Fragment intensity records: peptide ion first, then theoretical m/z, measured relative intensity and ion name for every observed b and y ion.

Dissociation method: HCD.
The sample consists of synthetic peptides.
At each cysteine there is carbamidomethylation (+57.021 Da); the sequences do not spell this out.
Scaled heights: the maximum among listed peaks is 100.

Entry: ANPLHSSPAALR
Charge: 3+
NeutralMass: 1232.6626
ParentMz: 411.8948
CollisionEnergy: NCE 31
m_z: [175.119, 186.087, 264.169, 288.203, 359.240, 419.730, 430.277, 476.272, 524.799, 527.330, 581.820, 614.362, 701.394, 838.453, 951.537]
relInt: [23, 40, 31, 10, 40, 91, 39, 13, 27, 68, 2, 40, 100, 38, 5]
ann: ["y1", "b2", "y5++", "y2", "y3", "y8++", "y4", "y9++", "y10++", "y5", "y11++", "y6", "y7", "y8", "y9"]

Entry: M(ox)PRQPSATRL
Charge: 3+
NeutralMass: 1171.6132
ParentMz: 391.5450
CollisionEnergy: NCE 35
m_z: [132.102, 201.102, 265.131, 288.203, 322.690, 389.251, 401.197, 460.288, 464.770, 513.296, 529.255, 547.320, 644.373, 772.431]
relInt: [5, 2, 8, 8, 8, 46, 22, 100, 7, 42, 32, 83, 41, 5]
ann: ["y1", "b3++", "b4++", "y2", "y6++", "y3", "b3", "y4", "y8++", "y9++", "b4", "y5", "y6", "y7"]

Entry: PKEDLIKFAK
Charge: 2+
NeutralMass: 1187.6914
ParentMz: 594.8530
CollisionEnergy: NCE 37
m_z: [147.113, 218.150, 226.155, 365.218, 493.313, 546.327, 583.309, 696.393, 834.508, 963.551, 1091.646]
relInt: [93, 54, 100, 52, 64, 40, 29, 34, 32, 80, 30]
ann: ["y1", "y2", "b2", "y3", "y4", "y9++", "b5", "b6", "y7", "y8", "y9"]

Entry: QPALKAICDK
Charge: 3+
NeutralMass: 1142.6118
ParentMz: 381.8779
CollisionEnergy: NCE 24
m_z: [147.113, 211.589, 226.119, 262.140, 268.131, 303.649, 367.697, 422.170, 424.239, 459.758, 499.260, 508.284, 535.254, 606.292, 734.387]
relInt: [21, 2, 1, 18, 5, 9, 69, 89, 41, 93, 17, 13, 53, 100, 25]
ann: ["y1", "y3++", "b2", "y2", "y4++", "y5++", "y6++", "y3", "y7++", "y8++", "b9++", "y9++", "y4", "y5", "y6"]

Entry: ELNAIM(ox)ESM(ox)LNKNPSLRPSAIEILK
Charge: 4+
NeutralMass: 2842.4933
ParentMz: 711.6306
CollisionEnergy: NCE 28
m_z: [147.113, 243.134, 260.197, 357.177, 373.281, 428.214, 502.324, 662.403, 676.382, 688.333, 719.396, 768.408, 783.472, 806.103, 824.414, 829.782, 840.494, 862.109, 867.796, 897.036, 1014.070, 1078.591, 1079.535, 1115.054, 1152.109, 1171.596]
relInt: [15, 13, 13, 13, 3, 6, 2, 16, 13, 3, 34, 100, 6, 53, 3, 35, 6, 6, 42, 3, 6, 5, 11, 5, 5, 5]
ann: ["y1", "b2", "y2", "b3", "y3", "b4", "y4", "y12++", "y18+++", "b6", "y19+++", "y20+++", "y14++", "y21+++", "b22+++", "y22+++", "y15++", "b23+++", "y23+++", "y16++", "y18++", "y19++", "b19++", "b20++", "y20++", "b21++"]